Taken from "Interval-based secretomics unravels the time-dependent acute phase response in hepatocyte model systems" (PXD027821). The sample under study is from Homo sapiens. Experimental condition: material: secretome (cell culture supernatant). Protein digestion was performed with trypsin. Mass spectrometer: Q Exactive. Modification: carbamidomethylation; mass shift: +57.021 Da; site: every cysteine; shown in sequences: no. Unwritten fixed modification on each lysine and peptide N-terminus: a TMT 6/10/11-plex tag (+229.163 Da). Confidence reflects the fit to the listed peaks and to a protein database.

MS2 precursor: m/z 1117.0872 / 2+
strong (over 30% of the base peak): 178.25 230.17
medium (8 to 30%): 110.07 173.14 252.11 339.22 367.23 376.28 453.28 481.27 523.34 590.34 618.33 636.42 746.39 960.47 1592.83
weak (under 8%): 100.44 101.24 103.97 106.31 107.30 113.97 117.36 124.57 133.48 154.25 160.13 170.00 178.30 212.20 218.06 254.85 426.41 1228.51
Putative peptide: HNHQGFGAGNFNSLFK
Confidence in the match: 0.90
Matched intensity: 48% | Protein match: 4-hydroxyphenylpyruvate dioxygenase (HPD, P32754) | Position in protein: 354-369 | Observed mass: 2232.160 Da | Order taken from the database: G5-S13
Peak assignments: 376.28 (y1), 523.34 (y2), 636.42 (y3), 367.23 (b1), 481.27 (b2), 618.33 (b3), 746.39 (b4), 453.28 (a2), 590.34 (a3), 230.17 (tag ion)